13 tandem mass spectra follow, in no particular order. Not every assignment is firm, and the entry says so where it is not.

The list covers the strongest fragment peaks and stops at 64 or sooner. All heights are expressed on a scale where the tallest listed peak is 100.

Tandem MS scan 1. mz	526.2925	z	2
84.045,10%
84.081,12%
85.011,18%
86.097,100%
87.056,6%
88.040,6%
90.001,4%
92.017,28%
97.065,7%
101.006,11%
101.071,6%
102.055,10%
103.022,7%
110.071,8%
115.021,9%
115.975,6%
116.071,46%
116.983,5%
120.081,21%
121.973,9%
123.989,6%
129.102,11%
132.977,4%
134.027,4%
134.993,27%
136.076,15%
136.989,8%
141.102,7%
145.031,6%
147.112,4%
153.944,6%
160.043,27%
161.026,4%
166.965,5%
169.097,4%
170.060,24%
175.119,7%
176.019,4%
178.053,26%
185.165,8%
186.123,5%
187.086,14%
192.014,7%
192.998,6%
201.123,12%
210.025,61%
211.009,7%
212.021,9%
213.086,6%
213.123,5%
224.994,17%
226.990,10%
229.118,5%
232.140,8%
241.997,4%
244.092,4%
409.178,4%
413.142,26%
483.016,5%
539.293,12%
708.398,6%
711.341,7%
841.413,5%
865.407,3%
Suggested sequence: ETLSYLLGR, doubtful, 25%
Matched peaks: 175.119 = y1 | 232.140 = y2 | 708.398 = y6 | 213.086 = b2-H2O | 102.055 = a1 | 84.045 = E-H2O immonium | 86.097 = L/I immonium | 136.076 = Y immonium

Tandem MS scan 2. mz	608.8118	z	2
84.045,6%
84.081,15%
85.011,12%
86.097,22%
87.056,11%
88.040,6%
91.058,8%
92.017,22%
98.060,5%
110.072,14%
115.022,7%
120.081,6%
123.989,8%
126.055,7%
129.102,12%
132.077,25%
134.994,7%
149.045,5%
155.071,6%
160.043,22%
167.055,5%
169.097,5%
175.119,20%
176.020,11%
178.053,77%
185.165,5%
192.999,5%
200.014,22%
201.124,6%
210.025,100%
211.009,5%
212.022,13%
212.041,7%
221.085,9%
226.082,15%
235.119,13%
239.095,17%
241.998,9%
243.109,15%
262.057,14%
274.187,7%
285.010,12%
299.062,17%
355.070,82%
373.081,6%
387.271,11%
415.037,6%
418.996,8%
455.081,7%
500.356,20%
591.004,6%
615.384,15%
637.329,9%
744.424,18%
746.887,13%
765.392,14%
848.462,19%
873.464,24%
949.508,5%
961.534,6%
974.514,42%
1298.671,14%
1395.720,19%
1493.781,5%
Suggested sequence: NQTEEDILVR, confident, 99%
Protein match: NADH-cytochrome b5 reductase 2 (CYB5R2, Q6BCY4) | Position in protein: 185-194 | Organism: Homo sapiens | Termini: one end was not made by the enzyme
Matched peaks: 175.119 = y1 | 274.187 = y2 | 387.271 = y3 | 500.356 = y4 | 615.384 = y5 | 744.424 = y6 | 873.464 = y7 | 974.514 = y8 | 243.109 = b2 | 226.082 = b2-NH3 | 87.056 = a1 | 84.045 = E-H2O immonium | 86.097 = L/I immonium | 88.040 = D immonium

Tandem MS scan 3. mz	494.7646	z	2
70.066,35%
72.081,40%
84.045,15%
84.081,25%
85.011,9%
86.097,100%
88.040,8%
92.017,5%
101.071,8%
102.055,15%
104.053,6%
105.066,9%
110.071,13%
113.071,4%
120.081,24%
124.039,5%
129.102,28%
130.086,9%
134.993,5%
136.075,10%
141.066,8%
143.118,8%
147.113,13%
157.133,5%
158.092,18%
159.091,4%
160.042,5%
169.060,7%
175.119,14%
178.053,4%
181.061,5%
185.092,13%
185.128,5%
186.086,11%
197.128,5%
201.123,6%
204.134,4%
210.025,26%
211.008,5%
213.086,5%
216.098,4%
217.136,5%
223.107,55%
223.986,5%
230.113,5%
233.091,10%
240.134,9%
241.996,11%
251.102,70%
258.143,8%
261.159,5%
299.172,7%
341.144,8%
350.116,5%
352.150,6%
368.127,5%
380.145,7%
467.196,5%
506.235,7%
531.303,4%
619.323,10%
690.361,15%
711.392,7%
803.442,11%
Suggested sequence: NALALAMER, leaning, 70%
Matched peaks: 175.119 = y1 | 506.235 = y4 | 619.323 = y5 | 690.361 = y6 | 803.442 = y7 | 186.086 = b2 | 299.172 = b3 | 169.060 = b2-NH3 | 158.092 = a2 | 84.045 = E-H2O immonium | 86.097 = L/I immonium | 102.055 = E immonium | 104.053 = M immonium

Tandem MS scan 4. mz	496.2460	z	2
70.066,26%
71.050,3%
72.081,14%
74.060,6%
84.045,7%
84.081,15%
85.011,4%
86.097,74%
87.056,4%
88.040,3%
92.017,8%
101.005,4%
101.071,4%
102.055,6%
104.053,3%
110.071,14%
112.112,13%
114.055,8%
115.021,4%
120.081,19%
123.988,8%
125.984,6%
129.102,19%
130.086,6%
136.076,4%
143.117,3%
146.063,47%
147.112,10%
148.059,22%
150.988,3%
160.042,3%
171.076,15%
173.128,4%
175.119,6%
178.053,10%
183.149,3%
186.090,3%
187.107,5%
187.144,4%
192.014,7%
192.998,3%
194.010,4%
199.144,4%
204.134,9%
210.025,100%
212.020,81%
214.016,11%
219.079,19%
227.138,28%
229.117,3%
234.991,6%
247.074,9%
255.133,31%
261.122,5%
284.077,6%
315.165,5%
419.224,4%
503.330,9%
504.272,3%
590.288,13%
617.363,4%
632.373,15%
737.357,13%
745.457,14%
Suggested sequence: (+26.02)-LDFGNSQGK, leaning, 70%
Matched peaks: 147.112 = y1 | 204.134 = y2 | 419.224 = y4 | 590.288 = y6 | 737.357 = y7 | 255.133 = b2 | 129.102 = y1-H2O | 130.086 = y1-NH3 | 187.107 = y2-NH3 | 315.165 = y3-NH3 | 112.112 = a1 | 227.138 = a2 | 84.045 = Q-NH3 immonium | 84.081 = K-NH3 immonium | 86.097 = L/I immonium | 87.056 = N immonium | 88.040 = D immonium | 101.071 = Q immonium | 120.081 = F immonium

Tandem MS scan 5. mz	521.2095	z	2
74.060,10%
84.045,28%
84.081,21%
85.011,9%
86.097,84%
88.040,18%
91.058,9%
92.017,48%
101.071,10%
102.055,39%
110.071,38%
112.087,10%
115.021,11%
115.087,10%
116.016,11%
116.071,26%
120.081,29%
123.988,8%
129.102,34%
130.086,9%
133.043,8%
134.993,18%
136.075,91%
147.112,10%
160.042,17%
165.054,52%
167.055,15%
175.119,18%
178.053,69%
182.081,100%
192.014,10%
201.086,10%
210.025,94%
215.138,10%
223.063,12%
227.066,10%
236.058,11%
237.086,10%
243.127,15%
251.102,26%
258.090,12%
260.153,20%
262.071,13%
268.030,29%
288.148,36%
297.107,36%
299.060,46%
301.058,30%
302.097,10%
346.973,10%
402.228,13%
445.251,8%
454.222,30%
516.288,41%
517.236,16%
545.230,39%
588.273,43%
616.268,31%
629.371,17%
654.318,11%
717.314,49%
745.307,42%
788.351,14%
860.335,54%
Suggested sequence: RMPC(+57.02)AEDY, confident, 98%
Protein match: Albumin (ALB, P02768) | Position in protein: 469-476 | Organism: Homo sapiens | Termini: one end was not made by the enzyme
Matched peaks: 182.081 = y1 | 297.107 = y2 | 288.148 = b2 | 545.230 = b4 | 616.268 = b5 | 745.307 = b6 | 860.335 = b7 | 260.153 = a2 | 517.236 = a4 | 588.273 = a5 | 717.314 = a6 | 84.045 = E-H2O immonium | 88.040 = D immonium | 102.055 = E immonium | 112.087 = R-NH3 immonium | 133.043 = C(cam) immonium | 136.075 = Y immonium

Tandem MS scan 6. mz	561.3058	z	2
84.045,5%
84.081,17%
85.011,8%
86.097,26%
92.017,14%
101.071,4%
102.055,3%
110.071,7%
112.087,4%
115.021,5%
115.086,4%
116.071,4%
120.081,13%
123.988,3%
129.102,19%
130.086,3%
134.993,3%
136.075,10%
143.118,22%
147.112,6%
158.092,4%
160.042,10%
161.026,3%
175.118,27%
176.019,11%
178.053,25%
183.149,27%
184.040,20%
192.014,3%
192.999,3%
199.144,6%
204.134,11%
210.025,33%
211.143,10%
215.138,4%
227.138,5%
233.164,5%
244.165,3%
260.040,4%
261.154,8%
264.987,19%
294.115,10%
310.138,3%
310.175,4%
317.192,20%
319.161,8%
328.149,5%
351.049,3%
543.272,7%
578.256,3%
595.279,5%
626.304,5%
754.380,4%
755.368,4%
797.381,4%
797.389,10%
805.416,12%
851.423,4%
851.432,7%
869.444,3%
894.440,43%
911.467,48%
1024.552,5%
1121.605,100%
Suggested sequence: PLPPREDAAR, leaning, 65%
Matched peaks: 175.118 = y1 | 317.192 = y3 | 911.467 = y8 | 1024.552 = y9 | 211.143 = b2 | 805.416 = b7 | 158.092 = y1-NH3 | 797.389 = y7-NH3 | 894.440 = y8-NH3 | 183.149 = a2 | 1121.605 = parent | 595.279 = internal PPRED | 84.045 = E-H2O immonium | 86.097 = L/I immonium | 102.055 = E immonium | 112.087 = R-NH3 immonium

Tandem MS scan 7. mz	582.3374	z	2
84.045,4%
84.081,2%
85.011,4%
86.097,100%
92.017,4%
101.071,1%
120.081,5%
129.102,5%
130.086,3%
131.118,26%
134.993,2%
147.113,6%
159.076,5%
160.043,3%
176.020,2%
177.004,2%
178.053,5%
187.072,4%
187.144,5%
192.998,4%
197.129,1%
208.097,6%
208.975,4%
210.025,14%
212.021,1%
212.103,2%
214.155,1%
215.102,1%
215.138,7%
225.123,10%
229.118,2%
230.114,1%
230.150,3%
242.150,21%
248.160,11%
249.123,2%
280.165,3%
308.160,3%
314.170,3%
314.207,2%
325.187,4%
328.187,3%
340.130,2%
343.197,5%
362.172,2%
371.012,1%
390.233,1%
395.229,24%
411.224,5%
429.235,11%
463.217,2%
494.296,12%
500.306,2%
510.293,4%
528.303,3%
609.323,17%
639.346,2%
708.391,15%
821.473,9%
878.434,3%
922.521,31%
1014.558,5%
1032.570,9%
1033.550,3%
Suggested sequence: IQTLVDVFTK, confident, 99%
Protein match: Caspase-14 (CASP14, P31944) | Position in protein: 188-197 | Organism: Homo sapiens | Termini: one end was not made by the enzyme
Matched peaks: 147.113 = y1 | 248.160 = y2 | 395.229 = y3 | 494.296 = y4 | 609.323 = y5 | 708.391 = y6 | 821.473 = y7 | 922.521 = y8 | 242.150 = b2 | 343.197 = b3 | 129.102 = y1-H2O | 130.086 = y1-NH3 | 230.150 = y2-H2O | 1032.570 = y9-H2O | 1033.550 = y9-NH3 | 225.123 = b2-NH3 | 325.187 = b3-H2O | 214.155 = a2 | 187.144 = internal TL-CO | 197.129 = internal TL-H2O | 212.103 = internal QT-H2O | 215.102 = internal VD | 215.138 = internal TL | 230.114 = internal QT | 249.123 = internal FT | 314.170 = internal VDV | 314.207 = internal TLV | 328.187 = internal LVD | 362.172 = internal DVF | 429.235 = internal TLVD | 463.217 = internal DVFT | 84.045 = Q-NH3 immonium | 84.081 = K-NH3 immonium | 86.097 = L/I immonium | 101.071 = Q immonium | 120.081 = F immonium

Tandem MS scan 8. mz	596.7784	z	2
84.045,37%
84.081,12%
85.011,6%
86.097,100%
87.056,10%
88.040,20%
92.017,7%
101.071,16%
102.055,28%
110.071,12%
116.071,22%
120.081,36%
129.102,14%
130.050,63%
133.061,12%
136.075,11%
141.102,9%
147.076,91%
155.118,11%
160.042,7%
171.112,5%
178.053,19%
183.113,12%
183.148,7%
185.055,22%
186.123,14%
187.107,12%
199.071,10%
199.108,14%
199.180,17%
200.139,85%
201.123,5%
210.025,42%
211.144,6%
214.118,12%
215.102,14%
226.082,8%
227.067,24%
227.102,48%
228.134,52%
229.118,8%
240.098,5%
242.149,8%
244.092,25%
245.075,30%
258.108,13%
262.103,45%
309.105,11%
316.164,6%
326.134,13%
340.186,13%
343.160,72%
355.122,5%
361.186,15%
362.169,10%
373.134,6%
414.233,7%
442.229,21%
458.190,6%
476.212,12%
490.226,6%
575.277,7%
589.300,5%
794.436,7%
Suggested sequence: NIDVFNVEDQ, confident, 99%
Protein match: Golgi membrane protein 1 (GOLM1, Q8NBJ4) | Position in protein: 374-383 | Organism: Homo sapiens | Termini: one end was not made by the enzyme
Matched peaks: 147.076 = y1 | 262.103 = y2 | 228.134 = b2 | 343.160 = b3 | 442.229 = b4 | 589.300 = b5 | 130.050 = y1-NH3 | 244.092 = y2-H2O | 245.075 = y2-NH3 | 373.134 = y3-H2O | 326.134 = b3-NH3 | 87.056 = a1 | 200.139 = a2 | 414.233 = a4 | 186.123 = internal NV-CO | 187.107 = internal DV-CO | 201.123 = internal ID-CO | 214.118 = internal NV | 215.102 = internal DV | 229.118 = internal ID | 361.186 = internal VFN | 362.169 = internal DVF | 458.190 = internal NVED | 476.212 = internal DVFN | 490.226 = internal FNVE | 84.045 = E-H2O immonium | 86.097 = L/I immonium | 88.040 = D immonium | 101.071 = Q immonium | 102.055 = E immonium | 120.081 = F immonium

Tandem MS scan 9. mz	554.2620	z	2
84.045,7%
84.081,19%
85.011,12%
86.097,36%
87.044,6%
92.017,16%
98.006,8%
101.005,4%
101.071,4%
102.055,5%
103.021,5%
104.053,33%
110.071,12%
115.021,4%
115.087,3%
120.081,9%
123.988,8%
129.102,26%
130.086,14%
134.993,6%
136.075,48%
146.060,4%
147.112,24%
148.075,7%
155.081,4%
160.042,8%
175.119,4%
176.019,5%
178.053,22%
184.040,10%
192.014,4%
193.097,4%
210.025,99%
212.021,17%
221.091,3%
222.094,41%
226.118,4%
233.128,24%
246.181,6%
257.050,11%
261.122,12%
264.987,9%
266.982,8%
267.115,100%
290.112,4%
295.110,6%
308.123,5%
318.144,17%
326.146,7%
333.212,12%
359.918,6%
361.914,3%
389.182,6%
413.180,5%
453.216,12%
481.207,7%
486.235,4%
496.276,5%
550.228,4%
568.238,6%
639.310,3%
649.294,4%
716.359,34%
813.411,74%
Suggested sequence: MYPYGYSVK, confident, 99%
Protein match: Carboxypeptidase A4 (CPA4, Q9UI42) | Position in protein: 315-323 | Organism: Homo sapiens | Termini: one end was not made by the enzyme
Matched peaks: 147.112 = y1 | 246.181 = y2 | 333.212 = y3 | 496.276 = y4 | 716.359 = y6 | 813.411 = y7 | 295.110 = b2 | 129.102 = y1-H2O | 130.086 = y1-NH3 | 267.115 = a2 | 290.112 = internal GYS-H2O | 308.123 = internal GYS | 318.144 = internal PYG | 481.207 = internal YPYG | 568.238 = internal PYGYS | 84.081 = K-NH3 immonium | 104.053 = M immonium | 136.075 = Y immonium

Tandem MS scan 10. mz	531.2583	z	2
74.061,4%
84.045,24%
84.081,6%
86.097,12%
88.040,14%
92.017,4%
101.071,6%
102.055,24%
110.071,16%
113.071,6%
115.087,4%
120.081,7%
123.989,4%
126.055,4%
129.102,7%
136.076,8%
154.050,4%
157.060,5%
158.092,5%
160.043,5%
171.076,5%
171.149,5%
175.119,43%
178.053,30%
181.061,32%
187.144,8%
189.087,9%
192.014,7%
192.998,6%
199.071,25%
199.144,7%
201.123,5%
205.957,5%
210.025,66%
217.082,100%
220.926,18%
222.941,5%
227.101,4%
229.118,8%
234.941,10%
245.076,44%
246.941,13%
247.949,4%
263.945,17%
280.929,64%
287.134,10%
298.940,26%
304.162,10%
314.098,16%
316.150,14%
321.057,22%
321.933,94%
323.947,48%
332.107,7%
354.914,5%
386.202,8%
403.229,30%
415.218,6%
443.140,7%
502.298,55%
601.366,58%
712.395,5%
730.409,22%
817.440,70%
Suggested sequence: DESEVVVER, confident, 99%
Protein match: Protein-glutamine gamma-glutamyltransferase E (TGM3, Q08188) | Position in protein: 580-588 | Organism: Homo sapiens | Termini: one end was not made by the enzyme
Matched peaks: 175.119 = y1 | 304.162 = y2 | 403.229 = y3 | 502.298 = y4 | 601.366 = y5 | 730.409 = y6 | 817.440 = y7 | 245.076 = b2 | 332.107 = b3 | 158.092 = y1-NH3 | 287.134 = y2-NH3 | 386.202 = y3-NH3 | 712.395 = y6-H2O | 314.098 = b3-H2O | 443.140 = b4-H2O | 88.040 = a1 | 217.082 = a2 | 171.149 = internal VV-CO | 199.144 = internal VV | 201.123 = internal EV-CO | 229.118 = internal EV | 316.150 = internal SEV | 415.218 = internal SEVV | 84.045 = E-H2O immonium | 102.055 = E immonium

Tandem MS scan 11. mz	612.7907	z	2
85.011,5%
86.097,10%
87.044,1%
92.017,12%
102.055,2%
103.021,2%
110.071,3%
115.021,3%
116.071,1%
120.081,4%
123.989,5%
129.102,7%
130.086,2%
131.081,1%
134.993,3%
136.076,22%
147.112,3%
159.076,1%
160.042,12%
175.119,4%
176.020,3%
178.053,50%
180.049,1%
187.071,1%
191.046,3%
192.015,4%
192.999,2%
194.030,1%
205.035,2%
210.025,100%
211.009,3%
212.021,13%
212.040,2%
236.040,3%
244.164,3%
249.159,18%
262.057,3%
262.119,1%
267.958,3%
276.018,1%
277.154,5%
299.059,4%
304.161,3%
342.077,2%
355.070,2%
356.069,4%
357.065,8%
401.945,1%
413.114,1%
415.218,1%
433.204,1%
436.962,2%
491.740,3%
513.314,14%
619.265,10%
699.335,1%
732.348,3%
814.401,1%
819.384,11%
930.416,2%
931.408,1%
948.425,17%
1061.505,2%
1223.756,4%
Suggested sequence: YLESLGEEQ(+0.98)R, confident, 99%
Protein match: Nucleobindin-1 (NUCB1, Q02818) | Position in protein: 190-199 | Organism: Homo sapiens
Matched peaks: 175.119 = y1 | 304.161 = y2 | 433.204 = y3 | 619.265 = y5 | 732.348 = y6 | 819.384 = y7 | 948.425 = y8 | 1061.505 = y9 | 277.154 = b2 | 930.416 = y8-H2O | 931.408 = y8-NH3 | 249.159 = a2 | 86.097 = L/I immonium | 102.055 = E immonium | 136.076 = Y immonium

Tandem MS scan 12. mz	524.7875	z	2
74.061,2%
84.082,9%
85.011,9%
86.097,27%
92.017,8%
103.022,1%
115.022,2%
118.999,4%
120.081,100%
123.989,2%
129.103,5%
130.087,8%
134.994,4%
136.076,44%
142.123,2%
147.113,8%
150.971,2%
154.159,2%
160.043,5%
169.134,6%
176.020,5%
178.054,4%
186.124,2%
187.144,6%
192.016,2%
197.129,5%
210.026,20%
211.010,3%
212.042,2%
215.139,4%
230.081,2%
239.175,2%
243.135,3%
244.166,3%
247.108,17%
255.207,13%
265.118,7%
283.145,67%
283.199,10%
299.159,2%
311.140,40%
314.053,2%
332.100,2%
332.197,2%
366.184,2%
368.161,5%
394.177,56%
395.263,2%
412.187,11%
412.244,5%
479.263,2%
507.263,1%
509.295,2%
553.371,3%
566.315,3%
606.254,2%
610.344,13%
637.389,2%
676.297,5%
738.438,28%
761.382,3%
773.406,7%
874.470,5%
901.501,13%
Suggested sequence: FYTIEILK plus a sodium ion in place of a proton (+21.982 Da), site not determined, fairly confident, 90%
Protein match: Prolactin-inducible protein (PIP, P12273) | Position in protein: 137-144 | Organism: Homo sapiens
Matched peaks: 147.113 = y1 | 637.389 = y5 | 738.438 = y6 | 901.501 = y7 | 311.140 = b2 | 412.187 = b3 | 676.297 = b5 | 129.103 = y1-H2O | 130.087 = y1-NH3 | 394.177 = b3-H2O | 507.263 = b4-H2O | 283.145 = a2 | 187.144 = internal TI-CO | 197.129 = internal TI-H2O | 215.139 = internal TI | 247.108 = internal YT-H2O | 265.118 = internal YT | 74.061 = T immonium | 84.082 = K-NH3 immonium | 86.097 = L/I immonium | 120.081 = F immonium | 136.076 = Y immonium

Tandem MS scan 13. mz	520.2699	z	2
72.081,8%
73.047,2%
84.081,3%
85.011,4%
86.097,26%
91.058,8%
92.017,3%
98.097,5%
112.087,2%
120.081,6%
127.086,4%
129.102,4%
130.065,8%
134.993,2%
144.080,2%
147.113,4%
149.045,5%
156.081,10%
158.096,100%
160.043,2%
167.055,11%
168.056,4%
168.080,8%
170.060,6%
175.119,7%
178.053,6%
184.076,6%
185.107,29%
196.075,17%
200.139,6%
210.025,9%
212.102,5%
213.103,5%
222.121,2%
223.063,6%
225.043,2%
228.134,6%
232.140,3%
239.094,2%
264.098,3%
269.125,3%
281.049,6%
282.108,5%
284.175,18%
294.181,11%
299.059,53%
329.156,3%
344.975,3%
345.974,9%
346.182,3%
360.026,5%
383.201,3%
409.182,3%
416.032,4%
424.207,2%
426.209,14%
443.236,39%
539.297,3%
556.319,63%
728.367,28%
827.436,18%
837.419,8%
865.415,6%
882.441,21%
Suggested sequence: (+26.02)-WVGDLPNGR, fairly confident, 90%
Protein match: Mucin-like protein 1 (MUCL1, Q96DR8) | Position in protein: 79-87 | Organism: Homo sapiens
Matched peaks: 175.119 = y1 | 232.140 = y2 | 346.182 = y3 | 443.236 = y4 | 222.121 = y4++ | 556.319 = y5 | 728.367 = y7 | 827.436 = y8 | 213.103 = b1 | 865.415 = b8 | 329.156 = y3-NH3 | 426.209 = y4-NH3 | 539.297 = y5-NH3 | 185.107 = a1 | 284.175 = a2 | 837.419 = a8 | 212.102 = internal PN | 269.125 = internal PNG | 72.081 = V immonium | 86.097 = L/I immonium | 112.087 = R-NH3 immonium

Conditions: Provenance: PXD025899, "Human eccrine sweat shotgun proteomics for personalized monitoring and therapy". The sample material stems from Homo sapiens. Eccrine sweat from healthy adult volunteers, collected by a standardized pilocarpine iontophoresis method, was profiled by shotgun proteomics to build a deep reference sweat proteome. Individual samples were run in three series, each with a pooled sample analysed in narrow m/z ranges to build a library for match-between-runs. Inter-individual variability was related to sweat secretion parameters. Protease: trypsin. The peptides were measured on Q Exactive Plus. Where isotope peaks gave a fragment's charge, it was converted to its singly charged m/z.